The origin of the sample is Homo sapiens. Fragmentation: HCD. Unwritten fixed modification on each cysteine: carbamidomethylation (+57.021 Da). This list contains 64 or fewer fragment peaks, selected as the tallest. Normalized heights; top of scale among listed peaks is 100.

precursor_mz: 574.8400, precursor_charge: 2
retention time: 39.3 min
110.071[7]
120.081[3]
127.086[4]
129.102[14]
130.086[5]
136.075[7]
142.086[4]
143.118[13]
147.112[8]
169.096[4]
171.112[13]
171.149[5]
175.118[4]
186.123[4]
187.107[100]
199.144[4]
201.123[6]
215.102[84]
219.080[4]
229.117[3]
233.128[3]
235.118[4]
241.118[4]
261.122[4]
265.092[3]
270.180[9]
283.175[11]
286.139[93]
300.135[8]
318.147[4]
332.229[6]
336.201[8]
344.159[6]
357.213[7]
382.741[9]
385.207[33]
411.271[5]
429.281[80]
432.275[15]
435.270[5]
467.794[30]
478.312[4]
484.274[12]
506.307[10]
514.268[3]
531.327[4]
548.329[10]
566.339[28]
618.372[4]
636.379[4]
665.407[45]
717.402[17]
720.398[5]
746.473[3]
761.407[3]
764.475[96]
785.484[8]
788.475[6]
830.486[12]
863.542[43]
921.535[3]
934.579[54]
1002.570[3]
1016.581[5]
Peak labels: {"147.112": "y1 +K", "332.229": "y3 +GK", "429.281": "y4 +P", "566.339": "y5 +H", "665.407": "y6 +V", "764.475": "y7 +V", "382.741": "y7++", "863.542": "y8 +V", "432.275": "y8++", "934.579": "y9 +A", "467.794": "y9++", "215.102": "b2 +DV", "286.139": "b3 +A", "385.207": "b4 +V", "484.274": "b5 +V", "720.398": "b7 +VH", "1002.570": "b10 +PGK", "129.102": "y1-H2O", "130.086": "y1-NH3", "411.271": "y4-H2O", "187.107": "a2", "357.213": "a4", "143.118": "internal VA-CO", "171.112": "internal VA", "171.149": "internal VV-CO", "186.123": "internal GK", "199.144": "internal VV", "235.118": "internal HP", "270.180": "internal VAV", "283.175": "internal PGK", "336.201": "internal VVH", "435.270": "internal VVVH", "110.071": "H immonium"}
Candidate peptides:
  DVAVVVHPGKK (very high)
PTMs: none
Formula: C52H89N15O14
Calculated mass: 1147.6713 Da
Explained intensity: 84%
Source protein: Dihydropyrimidinase-related protein 5 (DPYSL5, Q9BPU6)
Residues whose order the peaks leave open: D1-V2, G9-K10